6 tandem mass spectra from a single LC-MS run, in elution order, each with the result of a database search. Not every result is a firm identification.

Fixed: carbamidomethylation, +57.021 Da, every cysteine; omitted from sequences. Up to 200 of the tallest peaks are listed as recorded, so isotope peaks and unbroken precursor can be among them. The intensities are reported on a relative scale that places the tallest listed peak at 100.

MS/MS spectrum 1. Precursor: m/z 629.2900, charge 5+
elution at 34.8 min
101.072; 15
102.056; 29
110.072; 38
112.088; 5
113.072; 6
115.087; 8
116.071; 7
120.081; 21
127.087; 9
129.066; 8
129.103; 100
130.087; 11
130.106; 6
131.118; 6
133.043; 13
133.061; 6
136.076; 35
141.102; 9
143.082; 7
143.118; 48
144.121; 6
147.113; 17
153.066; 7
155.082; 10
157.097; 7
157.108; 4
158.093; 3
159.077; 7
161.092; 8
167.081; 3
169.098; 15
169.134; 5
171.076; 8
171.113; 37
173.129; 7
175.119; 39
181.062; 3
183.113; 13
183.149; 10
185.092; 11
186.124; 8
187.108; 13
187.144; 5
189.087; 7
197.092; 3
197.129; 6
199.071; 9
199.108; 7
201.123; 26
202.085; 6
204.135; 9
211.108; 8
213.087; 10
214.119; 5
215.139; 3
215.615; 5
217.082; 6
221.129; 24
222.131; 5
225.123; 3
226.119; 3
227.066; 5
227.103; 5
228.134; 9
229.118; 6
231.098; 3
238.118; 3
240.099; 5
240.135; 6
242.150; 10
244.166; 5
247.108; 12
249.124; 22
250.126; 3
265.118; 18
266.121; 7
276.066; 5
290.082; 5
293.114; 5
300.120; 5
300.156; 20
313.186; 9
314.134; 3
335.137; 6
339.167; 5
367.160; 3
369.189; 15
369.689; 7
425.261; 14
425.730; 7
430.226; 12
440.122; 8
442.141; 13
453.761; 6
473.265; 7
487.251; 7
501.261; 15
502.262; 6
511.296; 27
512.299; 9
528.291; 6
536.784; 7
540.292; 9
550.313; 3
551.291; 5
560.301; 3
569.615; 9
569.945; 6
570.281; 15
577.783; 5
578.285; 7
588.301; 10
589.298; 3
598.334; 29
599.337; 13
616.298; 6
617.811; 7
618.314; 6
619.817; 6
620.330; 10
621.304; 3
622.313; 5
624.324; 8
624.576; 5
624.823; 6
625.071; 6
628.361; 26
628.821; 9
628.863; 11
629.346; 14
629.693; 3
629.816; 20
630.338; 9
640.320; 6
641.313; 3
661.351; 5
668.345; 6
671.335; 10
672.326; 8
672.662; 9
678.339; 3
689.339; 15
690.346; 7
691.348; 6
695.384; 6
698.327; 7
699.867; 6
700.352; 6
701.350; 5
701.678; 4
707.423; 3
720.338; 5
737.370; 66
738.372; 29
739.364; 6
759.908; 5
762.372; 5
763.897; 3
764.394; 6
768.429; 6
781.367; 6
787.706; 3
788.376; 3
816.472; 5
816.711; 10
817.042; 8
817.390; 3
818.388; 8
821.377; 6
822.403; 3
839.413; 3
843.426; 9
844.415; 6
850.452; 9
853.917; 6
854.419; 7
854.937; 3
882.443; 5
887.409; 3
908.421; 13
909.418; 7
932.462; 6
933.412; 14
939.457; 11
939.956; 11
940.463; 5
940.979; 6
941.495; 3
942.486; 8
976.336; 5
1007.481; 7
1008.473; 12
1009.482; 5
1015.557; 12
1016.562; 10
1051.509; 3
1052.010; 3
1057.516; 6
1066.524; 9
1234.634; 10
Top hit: RLCASTEDCEVDPSKCPASELPEHQAR (90%)
Bond coverage: 13 of 26
Assignments: imm(Q) = 101.072, imm(E) = 102.056, imm(H) = 110.072, imm(R-NH3) = 112.088, b(2)-NH3 2+ = 127.087, imm(C(cam)) = 133.043, y(1)-H2O = 157.108, y(1)-NH3 = 158.093, y(1) = 175.119, b(3) 2+ = 215.615, int. DPS = 300.120, int. PSK = 313.186, y(6) 2+ = 369.189, y(6) 2+ iso1 = 369.689, y(7) 2+ = 425.730, b(3) = 430.226, a(4) = 473.265, b(4) = 501.261, b(4) iso1 = 502.262, a(5) = 560.301, y(15) 3+ = 569.615, y(15) 3+ iso1 = 569.945, b(5)-H2O = 570.281, b(5) = 588.301, y(11) 2+ = 617.811, y(11) 2+ iso1 = 618.314, y(5)-H2O = 622.313, y(5) = 640.320, int. PSKCPA = 641.313, b(6)-H2O = 671.335, b(6) = 689.339, b(6) iso1 = 690.346, y(6)-NH3 = 720.338, y(6) = 737.370, y(6) iso1 = 738.372, b(7) = 818.388, y(7) = 850.452, y(15) 2+ = 853.917, y(15) 2+ iso1 = 854.419, b(8) = 933.412, y(9) = 1066.524, y(11) = 1234.634

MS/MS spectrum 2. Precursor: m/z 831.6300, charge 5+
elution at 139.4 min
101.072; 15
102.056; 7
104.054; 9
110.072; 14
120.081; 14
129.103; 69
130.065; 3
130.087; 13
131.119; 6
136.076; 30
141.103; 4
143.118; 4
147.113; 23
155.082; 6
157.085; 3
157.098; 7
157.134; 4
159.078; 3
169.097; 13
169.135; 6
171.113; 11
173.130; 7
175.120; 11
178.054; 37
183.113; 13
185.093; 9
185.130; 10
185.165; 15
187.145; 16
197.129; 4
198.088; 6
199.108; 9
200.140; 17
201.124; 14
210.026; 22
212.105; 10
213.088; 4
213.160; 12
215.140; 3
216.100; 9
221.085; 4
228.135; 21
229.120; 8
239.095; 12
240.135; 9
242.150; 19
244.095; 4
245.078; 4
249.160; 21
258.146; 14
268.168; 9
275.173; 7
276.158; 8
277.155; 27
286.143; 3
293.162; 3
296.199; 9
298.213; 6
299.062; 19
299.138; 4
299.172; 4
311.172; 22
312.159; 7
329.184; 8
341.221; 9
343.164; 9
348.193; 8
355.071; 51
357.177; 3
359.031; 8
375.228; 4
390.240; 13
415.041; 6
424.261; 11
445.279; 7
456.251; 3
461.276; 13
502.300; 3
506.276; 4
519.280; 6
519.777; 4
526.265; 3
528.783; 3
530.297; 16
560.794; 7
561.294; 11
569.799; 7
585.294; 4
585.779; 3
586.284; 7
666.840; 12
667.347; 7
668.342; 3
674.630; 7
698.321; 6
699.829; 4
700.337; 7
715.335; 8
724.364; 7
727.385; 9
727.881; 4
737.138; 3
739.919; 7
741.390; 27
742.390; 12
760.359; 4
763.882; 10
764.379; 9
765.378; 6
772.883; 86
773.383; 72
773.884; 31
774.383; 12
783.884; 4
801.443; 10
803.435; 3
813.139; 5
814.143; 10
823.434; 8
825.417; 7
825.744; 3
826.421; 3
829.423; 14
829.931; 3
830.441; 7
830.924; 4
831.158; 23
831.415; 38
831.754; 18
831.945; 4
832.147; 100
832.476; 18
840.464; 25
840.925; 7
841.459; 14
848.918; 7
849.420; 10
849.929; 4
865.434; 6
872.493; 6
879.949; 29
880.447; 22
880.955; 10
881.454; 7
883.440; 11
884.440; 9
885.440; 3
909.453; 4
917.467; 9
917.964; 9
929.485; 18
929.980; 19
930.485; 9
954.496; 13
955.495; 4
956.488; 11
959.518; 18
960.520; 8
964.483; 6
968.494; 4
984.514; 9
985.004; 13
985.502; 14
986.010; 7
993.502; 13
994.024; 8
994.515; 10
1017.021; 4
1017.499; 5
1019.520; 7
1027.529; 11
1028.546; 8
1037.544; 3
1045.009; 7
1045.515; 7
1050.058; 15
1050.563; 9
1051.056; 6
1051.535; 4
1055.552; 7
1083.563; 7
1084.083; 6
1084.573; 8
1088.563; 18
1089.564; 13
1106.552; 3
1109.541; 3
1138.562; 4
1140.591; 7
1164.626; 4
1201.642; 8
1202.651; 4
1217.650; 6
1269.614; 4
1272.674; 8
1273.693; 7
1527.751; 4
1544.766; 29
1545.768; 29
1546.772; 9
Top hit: KINSSPNVNTTASGVEDLNIIQVTIPDDDNERLSKVEK picked at isotope +1 (75%); alternatively KINSSPNVNTTASGVEDLN[Deamidated]IIQVTIPDDDNERLSKVEK (15%)
Assignments under the best match: imm(Q) = 101.072, imm(E) = 102.056, y(1)-H2O = 129.103, y(1)-NH3 = 130.087, y(1) = 147.113, int. ASG-H2O = 198.088, int. ASG = 216.100, y(2)-H2O = 258.146, y(2) = 276.158, int. GVE = 286.143, int. SPN = 299.138, int. PNV = 311.172, int. QVT = 329.184, int. LNI = 341.221, int. DLN = 343.164, y(3) = 375.228, a(5) = 502.300, b(10)-H2O 2+ = 519.280, b(10)-H2O 2+ iso1 = 519.777, int. PNVNT = 526.265, b(5) = 530.297, b(11)-H2O 2+ = 569.799, y(11) 2+ = 666.840, y(11) 2+ iso1 = 667.347, y(12) 2+ = 724.364, b(7) = 741.390, b(7) iso1 = 742.390, y(13)-H2O 2+ = 763.882, y(13)-H2O 2+ iso1 = 764.379, y(13) 2+ = 772.883, y(13) 2+ iso1 = 773.383, y(13) 2+ iso2 = 773.884, y(13) 2+ iso3 = 774.383, b(8)-NH3 = 823.434, y(14) 2+ = 829.423, y(14) 2+ iso1 = 829.931, b(8) = 840.464, b(17)-H2O 2+ = 848.918, b(17)-NH3 2+ = 849.420, b(17)-NH3 2+ iso1 = 849.929, y(15) 2+ = 879.949, y(15) 2+ iso1 = 880.447, y(15) 2+ iso2 = 880.955, y(15) 2+ iso3 = 881.454, y(16) 2+ = 929.485, y(16) 2+ iso1 = 929.980, y(16) 2+ iso2 = 930.485, b(9) = 954.496, b(9) iso1 = 955.495, y(17)-H2O 2+ = 984.514, y(17)-NH3 2+ = 985.004, y(17)-NH3 2+ iso1 = 985.502, y(17)-NH3 2+ iso2 = 986.010, y(17) 2+ = 993.502, b(20)-NH3 2+ = 1019.520, b(10)-H2O = 1037.544, y(18) 2+ = 1050.058, y(18) 2+ iso1 = 1050.563, y(18) 2+ iso2 = 1051.056, b(10) = 1055.552, y(10) = 1217.650, y(13)-NH3 = 1527.751, y(13) = 1544.766, y(13) iso1 = 1545.768, y(13) iso2 = 1546.772

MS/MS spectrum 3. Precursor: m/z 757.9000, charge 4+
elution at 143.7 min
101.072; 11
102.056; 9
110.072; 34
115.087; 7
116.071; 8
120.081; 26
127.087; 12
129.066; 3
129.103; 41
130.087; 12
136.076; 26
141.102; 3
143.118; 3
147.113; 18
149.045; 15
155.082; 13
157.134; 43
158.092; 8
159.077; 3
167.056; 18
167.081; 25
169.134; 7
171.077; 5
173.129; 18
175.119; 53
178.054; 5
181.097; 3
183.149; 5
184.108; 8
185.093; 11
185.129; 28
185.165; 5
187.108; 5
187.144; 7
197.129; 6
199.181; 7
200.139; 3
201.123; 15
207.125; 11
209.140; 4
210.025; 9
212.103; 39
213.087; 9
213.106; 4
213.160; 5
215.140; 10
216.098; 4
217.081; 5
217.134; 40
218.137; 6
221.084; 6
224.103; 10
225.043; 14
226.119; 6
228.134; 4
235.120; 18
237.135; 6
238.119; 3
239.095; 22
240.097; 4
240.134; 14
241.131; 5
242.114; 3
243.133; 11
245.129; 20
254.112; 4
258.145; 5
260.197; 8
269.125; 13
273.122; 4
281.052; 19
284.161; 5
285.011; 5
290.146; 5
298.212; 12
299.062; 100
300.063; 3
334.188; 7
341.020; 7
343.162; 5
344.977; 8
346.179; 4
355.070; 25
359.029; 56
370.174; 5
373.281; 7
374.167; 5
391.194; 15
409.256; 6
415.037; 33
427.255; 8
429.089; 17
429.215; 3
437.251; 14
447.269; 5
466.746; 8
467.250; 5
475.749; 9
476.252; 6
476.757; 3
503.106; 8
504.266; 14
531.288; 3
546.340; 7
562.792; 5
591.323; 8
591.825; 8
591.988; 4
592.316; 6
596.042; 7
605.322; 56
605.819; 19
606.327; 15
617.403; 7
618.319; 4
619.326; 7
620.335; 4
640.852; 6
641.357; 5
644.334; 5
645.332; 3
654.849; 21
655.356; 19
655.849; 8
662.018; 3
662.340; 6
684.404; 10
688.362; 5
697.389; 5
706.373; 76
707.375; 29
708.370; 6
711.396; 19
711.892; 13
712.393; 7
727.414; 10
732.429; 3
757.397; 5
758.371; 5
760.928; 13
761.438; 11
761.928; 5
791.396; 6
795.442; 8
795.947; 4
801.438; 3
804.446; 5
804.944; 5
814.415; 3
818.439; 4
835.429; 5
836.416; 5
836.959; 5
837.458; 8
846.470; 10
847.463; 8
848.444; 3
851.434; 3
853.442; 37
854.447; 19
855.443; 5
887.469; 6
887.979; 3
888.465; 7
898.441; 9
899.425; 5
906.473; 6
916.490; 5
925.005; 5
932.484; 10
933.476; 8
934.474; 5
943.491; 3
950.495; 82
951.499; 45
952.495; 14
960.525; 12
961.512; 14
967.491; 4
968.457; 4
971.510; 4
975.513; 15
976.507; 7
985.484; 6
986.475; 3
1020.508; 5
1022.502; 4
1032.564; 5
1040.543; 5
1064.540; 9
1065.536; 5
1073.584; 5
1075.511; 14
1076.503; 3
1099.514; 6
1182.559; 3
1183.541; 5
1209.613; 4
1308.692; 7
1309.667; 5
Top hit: AIIEKEYQPHVIVSTTGPNPFTTLTDR picked at isotope +1 (90%)
Bond coverage: 18 of 26
Assignments: imm(Q) = 101.072, imm(E) = 102.056, imm(H) = 110.072, imm(F) = 120.081, imm(Y) = 136.076, a(2) = 157.134, y(1)-NH3 = 158.092, y(1) = 175.119, b(2) = 185.129, int. GPN = 269.125, y(2)-NH3 = 273.122, y(2) = 290.146, b(3) = 298.212, b(6)-NH3 2+ = 334.188, int. PFT = 346.179, int. TGPN = 370.174, y(3)-NH3 = 374.167, y(3) = 391.194, b(4) = 427.255, int. PHVI = 447.269, y(8)-H2O 2+ = 466.746, y(8)-H2O 2+ iso1 = 467.250, y(8) 2+ = 475.749, y(8) 2+ iso1 = 476.252, y(8) 2+ iso2 = 476.757, int. PHVIV = 546.340, y(5) = 605.322, y(5) iso1 = 606.327, b(11) 2+ = 654.849, b(11) 2+ iso1 = 655.356, y(6)-H2O = 688.362, y(6) = 706.373, y(6) iso1 = 707.375, b(12) 2+ = 711.396, b(12) 2+ iso1 = 711.892, b(12) 2+ iso2 = 712.393, b(13) 2+ = 760.928, b(14)-H2O 2+ = 795.442, b(14)-H2O 2+ iso1 = 795.947, b(14) 2+ = 804.446, b(14) 2+ iso1 = 804.944, y(7)-H2O = 835.429, y(7)-NH3 = 836.416, b(7) = 847.463, y(16)-H2O 2+ = 851.434, y(7) = 853.442, y(7) iso1 = 854.447, y(7) iso2 = 855.443, b(17)-H2O 2+ = 925.005, y(8)-H2O = 932.484, y(8)-NH3 = 933.476, y(8)-NH3 iso1 = 934.474, y(8) = 950.495, y(8) iso1 = 951.499, y(8) iso2 = 952.495, b(8) = 975.513, b(8) iso1 = 976.507, y(9) = 1064.540, y(9) iso1 = 1065.536, b(10) = 1209.613, b(11) = 1308.692

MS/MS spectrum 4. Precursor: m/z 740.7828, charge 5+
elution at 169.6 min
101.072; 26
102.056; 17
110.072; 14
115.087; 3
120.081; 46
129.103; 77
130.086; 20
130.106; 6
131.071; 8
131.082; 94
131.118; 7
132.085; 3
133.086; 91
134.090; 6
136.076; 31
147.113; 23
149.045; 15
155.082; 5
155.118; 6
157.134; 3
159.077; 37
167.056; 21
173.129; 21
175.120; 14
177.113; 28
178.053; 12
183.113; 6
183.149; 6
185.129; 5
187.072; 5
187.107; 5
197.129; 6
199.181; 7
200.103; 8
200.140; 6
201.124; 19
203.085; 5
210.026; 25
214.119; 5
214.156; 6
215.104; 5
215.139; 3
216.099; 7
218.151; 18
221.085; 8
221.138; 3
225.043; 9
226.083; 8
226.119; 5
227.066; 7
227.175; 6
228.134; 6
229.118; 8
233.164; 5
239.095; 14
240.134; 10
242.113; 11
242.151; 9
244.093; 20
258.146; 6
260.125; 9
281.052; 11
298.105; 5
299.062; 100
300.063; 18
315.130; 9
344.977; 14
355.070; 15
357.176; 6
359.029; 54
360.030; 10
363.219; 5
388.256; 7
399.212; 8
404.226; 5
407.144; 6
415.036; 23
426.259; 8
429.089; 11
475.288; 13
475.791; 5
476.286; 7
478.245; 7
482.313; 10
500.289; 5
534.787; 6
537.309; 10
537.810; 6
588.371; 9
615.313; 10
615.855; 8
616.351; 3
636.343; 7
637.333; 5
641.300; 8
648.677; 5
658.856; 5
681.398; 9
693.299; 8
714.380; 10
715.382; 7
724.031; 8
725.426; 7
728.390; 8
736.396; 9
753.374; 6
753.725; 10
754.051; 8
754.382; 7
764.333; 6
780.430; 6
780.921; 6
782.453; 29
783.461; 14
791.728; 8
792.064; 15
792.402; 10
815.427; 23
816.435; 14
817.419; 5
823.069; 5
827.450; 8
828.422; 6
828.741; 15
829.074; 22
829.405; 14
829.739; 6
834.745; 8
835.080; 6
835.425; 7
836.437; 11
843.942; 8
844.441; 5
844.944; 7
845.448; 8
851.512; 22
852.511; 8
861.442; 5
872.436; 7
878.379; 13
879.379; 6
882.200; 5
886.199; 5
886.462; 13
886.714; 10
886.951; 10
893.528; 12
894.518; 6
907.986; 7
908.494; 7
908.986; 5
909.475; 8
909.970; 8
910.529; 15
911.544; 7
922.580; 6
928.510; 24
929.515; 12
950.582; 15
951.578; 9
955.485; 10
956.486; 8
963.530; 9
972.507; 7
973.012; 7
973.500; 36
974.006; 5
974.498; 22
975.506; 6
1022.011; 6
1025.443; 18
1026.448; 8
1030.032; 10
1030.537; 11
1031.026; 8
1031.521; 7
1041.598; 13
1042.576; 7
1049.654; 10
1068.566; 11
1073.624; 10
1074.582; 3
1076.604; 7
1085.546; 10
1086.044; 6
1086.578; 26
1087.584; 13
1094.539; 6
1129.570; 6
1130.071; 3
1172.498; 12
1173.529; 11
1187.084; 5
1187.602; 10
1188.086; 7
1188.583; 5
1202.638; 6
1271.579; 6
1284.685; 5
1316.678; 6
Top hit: SATVTRLEDLLQDAQDEKEQLNEYKGHLSGLAK (99%)
Bond coverage: 20 of 32
Assignments: imm(Q) = 101.072, imm(E) = 102.056, imm(H) = 110.072, y(1)-H2O = 129.103, y(1)-NH3 = 130.086, y(1)-H2O iso1 = 130.106, a(2) = 131.082, a(2) iso1 = 132.085, imm(Y) = 136.076, y(1) = 147.113, b(2) = 159.077, y(2)-H2O = 200.140, y(2)-NH3 = 201.124, y(2) = 218.151, int. LSG-H2O = 240.134, b(3)-H2O = 242.113, int. GLA = 242.151, int. LSG = 258.146, b(3) = 260.125, int. QDA = 315.130, int. LQD = 357.176, y(7) 2+ = 363.219, y(4) = 388.256, y(5) = 475.288, b(9)-H2O 2+ = 478.245, b(10)-H2O 2+ = 534.787, y(10) 2+ = 537.309, y(10) 2+ iso1 = 537.810, y(6) = 588.371, y(17) 3+ = 648.677, y(12) 2+ = 658.856, y(7) = 725.426, y(20) 3+ = 753.374, y(8) = 782.453, y(8) iso1 = 783.461, y(21) 3+ = 791.728, y(21) 3+ iso1 = 792.064, y(21) 3+ iso2 = 792.402, y(15)-NH3 2+ = 835.425, y(15) 2+ = 843.942, y(15) 2+ iso1 = 844.441, y(15) 2+ iso2 = 844.944, y(15) 2+ iso3 = 845.448, y(9)-NH3 = 893.528, y(16) 2+ = 907.986, y(16) 2+ iso1 = 908.494, b(9)-H2O = 955.485, b(9)-H2O iso1 = 956.486, y(17) 2+ = 972.507, y(17) 2+ iso1 = 973.012, b(9) = 973.500, b(9) iso1 = 974.498, b(9) iso2 = 975.506, y(18) 2+ = 1030.032, y(18) 2+ iso1 = 1030.537, b(10)-H2O = 1068.566, y(10) = 1073.624, y(19)-NH3 2+ = 1085.546, y(19)-NH3 2+ iso1 = 1086.044, b(10) = 1086.578, b(10) iso1 = 1087.584, y(20) 2+ = 1129.570, y(20) 2+ iso1 = 1130.071, y(21) 2+ = 1187.084, y(11) = 1202.638, y(12) = 1316.678

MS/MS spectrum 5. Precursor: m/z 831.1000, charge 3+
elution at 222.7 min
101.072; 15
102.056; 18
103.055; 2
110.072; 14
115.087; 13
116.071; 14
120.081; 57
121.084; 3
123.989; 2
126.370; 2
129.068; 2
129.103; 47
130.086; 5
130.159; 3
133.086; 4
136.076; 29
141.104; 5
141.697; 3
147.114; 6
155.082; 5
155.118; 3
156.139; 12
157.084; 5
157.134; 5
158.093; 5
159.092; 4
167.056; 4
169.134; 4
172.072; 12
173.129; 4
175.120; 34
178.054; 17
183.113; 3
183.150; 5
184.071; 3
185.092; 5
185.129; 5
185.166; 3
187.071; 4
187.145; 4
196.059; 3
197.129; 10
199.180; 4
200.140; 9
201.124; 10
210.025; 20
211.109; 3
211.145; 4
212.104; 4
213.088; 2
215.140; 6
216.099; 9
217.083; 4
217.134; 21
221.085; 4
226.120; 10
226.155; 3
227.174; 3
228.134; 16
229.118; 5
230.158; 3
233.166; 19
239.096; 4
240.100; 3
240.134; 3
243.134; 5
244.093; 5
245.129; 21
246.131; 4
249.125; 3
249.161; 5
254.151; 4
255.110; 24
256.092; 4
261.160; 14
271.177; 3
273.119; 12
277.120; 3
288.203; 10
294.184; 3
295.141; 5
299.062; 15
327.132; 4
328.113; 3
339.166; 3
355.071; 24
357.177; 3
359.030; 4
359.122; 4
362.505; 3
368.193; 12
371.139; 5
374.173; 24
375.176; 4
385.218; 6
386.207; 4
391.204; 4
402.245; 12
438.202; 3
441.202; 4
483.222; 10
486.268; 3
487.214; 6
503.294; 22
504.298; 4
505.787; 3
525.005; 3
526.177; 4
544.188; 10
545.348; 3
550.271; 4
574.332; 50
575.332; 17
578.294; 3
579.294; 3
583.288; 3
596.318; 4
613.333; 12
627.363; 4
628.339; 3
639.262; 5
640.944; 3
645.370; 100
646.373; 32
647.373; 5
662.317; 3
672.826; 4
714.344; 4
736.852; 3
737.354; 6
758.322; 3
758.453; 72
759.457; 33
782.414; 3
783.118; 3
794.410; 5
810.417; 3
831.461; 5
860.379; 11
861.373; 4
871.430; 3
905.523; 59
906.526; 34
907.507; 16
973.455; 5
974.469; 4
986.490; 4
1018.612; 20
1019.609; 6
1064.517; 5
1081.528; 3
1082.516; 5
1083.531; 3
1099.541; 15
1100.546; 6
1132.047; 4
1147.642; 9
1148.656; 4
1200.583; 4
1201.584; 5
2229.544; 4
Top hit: NGTLNIKQDDPFELFIAATNIR picked at isotope +1 (50%); alternatively NGTLNIKQ[Deamidated]DDPFELFIAATNIR (35%)
The 1 Da shift has two readings: isotope or deamidation.
Assignments under the best match: imm(Q) = 101.072, imm(E) = 102.056, imm(F) = 120.081, imm(F) iso1 = 121.084, int. IA-CO = 157.134, y(1)-NH3 = 158.093, b(2) = 172.072, y(1) = 175.120, int. DP-CO = 185.092, int. IA = 185.129, int. TL-CO = 187.145, int. TL-H2O = 197.129, int. LN-CO = 200.140, int. DP = 213.088, int. TL = 215.140, int. TN = 216.099, int. LN = 228.134, int. LF-CO = 233.166, int. EL = 243.134, int. QD = 244.093, a(3) = 245.129, a(3) iso1 = 246.131, int. FE-CO = 249.125, b(3)-H2O = 255.110, b(3)-NH3 = 256.092, int. LF = 261.160, y(2)-NH3 = 271.177, b(3) = 273.119, int. FE = 277.120, y(2) = 288.203, int. DDP = 328.113, int. QDD = 359.122, b(4)-H2O = 368.193, int. PFE = 374.173, int. PFE iso1 = 375.176, y(3)-NH3 = 385.218, b(4) = 386.207, y(3) = 402.245, b(5)-NH3 = 483.222, y(4)-NH3 = 486.268, int. KQDD = 487.214, y(4) = 503.294, y(4) iso1 = 504.298, b(10) 2+ = 550.271, y(5) = 574.332, y(5) iso1 = 575.332, b(6) = 613.333, y(6)-H2O = 627.363, y(6)-NH3 = 628.339, y(6) = 645.370, y(6) iso1 = 646.373, y(6) iso2 = 647.373, b(13) 2+ = 736.852, b(13) 2+ iso1 = 737.354, y(7) = 758.453, y(7) iso1 = 759.457, y(8) = 905.523, y(8) iso1 = 906.526, y(9) = 1018.612, y(9) iso1 = 1019.609, b(10)-H2O = 1081.528, b(10)-NH3 = 1082.516, b(10) = 1099.541, b(10) iso1 = 1100.546, y(10) = 1147.642

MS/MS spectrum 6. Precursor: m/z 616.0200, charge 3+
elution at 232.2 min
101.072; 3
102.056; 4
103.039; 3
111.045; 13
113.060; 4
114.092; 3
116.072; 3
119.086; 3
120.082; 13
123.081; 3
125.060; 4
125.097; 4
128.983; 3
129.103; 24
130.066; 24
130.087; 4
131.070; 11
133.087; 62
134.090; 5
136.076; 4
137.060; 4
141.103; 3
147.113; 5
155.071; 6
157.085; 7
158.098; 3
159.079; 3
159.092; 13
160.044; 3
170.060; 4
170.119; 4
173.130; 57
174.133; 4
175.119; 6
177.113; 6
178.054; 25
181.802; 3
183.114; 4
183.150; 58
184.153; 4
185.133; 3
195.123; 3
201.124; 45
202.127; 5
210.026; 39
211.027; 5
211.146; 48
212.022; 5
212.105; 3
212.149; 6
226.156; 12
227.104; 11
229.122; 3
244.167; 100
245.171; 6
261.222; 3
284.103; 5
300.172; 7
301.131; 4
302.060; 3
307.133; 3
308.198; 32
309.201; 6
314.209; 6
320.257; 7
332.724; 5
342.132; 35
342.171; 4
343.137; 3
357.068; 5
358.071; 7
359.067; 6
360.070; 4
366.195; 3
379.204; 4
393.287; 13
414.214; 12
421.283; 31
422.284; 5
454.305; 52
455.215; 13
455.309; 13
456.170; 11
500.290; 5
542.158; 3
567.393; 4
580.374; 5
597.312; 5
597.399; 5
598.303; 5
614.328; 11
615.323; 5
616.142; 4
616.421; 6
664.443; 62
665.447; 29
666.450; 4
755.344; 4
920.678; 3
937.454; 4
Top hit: TVLWNPEDLIPLPIPK picked at isotope +1 (85%); alternatively TVLWN[Deamidated]PEDLIPLPIPK (5%)
The 1 Da shift has two readings: isotope or deamidation.
Bond coverage: 9 of 15
Assignments under the best match: imm(E) = 102.056, y(1)-H2O = 129.103, y(1)-NH3 = 130.087, y(1) = 147.113, imm(W) = 159.092, a(2) = 173.130, a(2) iso1 = 174.133, b(2)-H2O = 183.114, b(2) = 201.124, b(2) iso1 = 202.127, y(2)-H2O = 226.156, y(2) = 244.167, y(2) iso1 = 245.171, int. PLP = 308.198, int. PLP iso1 = 309.201, b(3) = 314.209, y(6) 2+ = 332.724, int. PED = 342.132, int. PED iso1 = 343.137, int. LWN = 414.214, int. IPLP = 421.283, int. IPLP iso1 = 422.284, y(4) = 454.305, int. PEDL = 455.215, y(4) iso1 = 455.309, b(4) = 500.290, y(5) = 567.393, b(5) = 614.328, y(6) = 664.443, y(6) iso1 = 665.447, y(6) iso2 = 666.450, b(8)-H2O = 937.454

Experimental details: Sample origin: Homo sapiens. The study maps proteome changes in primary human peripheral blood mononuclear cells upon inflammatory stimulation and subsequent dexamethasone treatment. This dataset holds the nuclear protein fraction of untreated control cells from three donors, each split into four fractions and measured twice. Cleavage enzyme: trypsin. Fragmentation method: HCD.